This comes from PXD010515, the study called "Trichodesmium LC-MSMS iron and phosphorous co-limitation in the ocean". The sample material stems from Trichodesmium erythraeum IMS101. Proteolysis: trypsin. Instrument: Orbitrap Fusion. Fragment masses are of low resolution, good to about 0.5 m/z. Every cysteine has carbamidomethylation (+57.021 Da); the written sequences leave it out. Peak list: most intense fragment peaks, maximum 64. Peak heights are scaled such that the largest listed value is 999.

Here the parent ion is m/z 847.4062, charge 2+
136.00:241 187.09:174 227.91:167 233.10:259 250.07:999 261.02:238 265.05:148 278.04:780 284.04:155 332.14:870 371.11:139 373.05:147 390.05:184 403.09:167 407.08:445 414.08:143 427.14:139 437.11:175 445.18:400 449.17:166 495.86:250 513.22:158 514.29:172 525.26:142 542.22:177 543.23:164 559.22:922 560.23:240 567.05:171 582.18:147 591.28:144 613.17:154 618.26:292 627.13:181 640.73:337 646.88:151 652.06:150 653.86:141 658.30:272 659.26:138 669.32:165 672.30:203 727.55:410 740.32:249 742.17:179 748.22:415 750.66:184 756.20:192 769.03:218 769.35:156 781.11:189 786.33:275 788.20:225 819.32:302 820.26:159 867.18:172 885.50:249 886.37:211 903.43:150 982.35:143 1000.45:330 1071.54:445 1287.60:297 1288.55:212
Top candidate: NYESEADVQVNIGQK
Match probability: 99%
Lower-ranked matches: n/a
Elemental formula: C71H112N20O28 | Monoisotopic mass: 1692.7955 Da | Precursor error: +1.4 ppm | Matched intensity: 49% | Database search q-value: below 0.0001 | Source protein: Heavy metal transport/detoxification protein (Tery_4881, Q10VB4) | Position in protein: 25-39 | Species: Trichodesmium erythraeum | Neutral mass: 1692.798 Da
Peaks accounted for: imm Y 136.00, a2 250.07, b2-NH3 261.02, b2 278.04, y3 332.14, b3-NH3 390.05, b3 407.08, y4-H2O 427.14, y4 445.18, y5-NH3 542.22, y5 559.22, y5 M+1 560.23, y6 658.30, y6 M+1 659.26, y7-NH3 769.35, y7 786.33, y8 885.50, y9 1000.45, y10 1071.54, y12 1287.60, y12 M+1 1288.55